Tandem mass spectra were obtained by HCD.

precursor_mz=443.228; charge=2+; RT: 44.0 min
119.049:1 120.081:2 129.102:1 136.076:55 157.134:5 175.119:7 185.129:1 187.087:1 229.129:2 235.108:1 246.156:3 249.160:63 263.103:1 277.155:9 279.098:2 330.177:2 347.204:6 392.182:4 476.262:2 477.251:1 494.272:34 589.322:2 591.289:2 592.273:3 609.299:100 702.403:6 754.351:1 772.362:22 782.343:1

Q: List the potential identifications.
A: LYDFTAR, confident, 99%

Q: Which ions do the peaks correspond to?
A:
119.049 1 ?
120.081 2 imm(F)
129.102 1 ?
136.076 55 imm(Y)
157.134 5 ?
175.119 7 y1
185.129 1 ?
187.087 1 ?
229.129 2 y2-NH3
235.108 1 internal DF-CO
246.156 3 y2
249.160 63 a2
263.103 1 internal DF
277.155 9 b2
279.098 2 internal YD
330.177 2 y3-NH3
347.204 6 y3
392.182 4 b3
476.262 2 y4-H2O
477.251 1 ?
494.272 34 y4
589.322 2 ?
591.289 2 y5-H2O
592.273 3 y5-NH3
609.299 100 y5
702.403 6 ?
754.351 1 y6-H2O
772.362 22 y6
782.343 1 ?